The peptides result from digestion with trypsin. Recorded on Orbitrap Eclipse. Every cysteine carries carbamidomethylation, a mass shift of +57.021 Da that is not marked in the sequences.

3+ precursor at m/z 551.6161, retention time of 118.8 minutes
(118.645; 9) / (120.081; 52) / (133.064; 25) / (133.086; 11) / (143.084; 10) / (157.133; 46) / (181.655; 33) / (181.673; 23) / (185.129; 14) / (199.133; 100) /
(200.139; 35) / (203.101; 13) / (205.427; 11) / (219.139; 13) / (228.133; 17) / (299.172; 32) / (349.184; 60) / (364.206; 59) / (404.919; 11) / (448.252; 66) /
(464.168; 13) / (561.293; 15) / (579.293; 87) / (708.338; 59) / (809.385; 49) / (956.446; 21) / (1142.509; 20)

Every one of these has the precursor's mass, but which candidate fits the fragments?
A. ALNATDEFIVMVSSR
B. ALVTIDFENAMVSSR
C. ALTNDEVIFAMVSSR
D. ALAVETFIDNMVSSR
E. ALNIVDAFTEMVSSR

E fits best.

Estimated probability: 0.99
Fragment matches: 120.081: imm F, 157.133: a2+, 185.129: b2+, 200.139: int LN-CO, 228.133: int LN, 299.172: b3+, 349.184: y3+, 448.252: y4+, 579.293: y5+, 708.338: y6+, 809.385: y7+, 956.446: y8+, 1142.509: y10+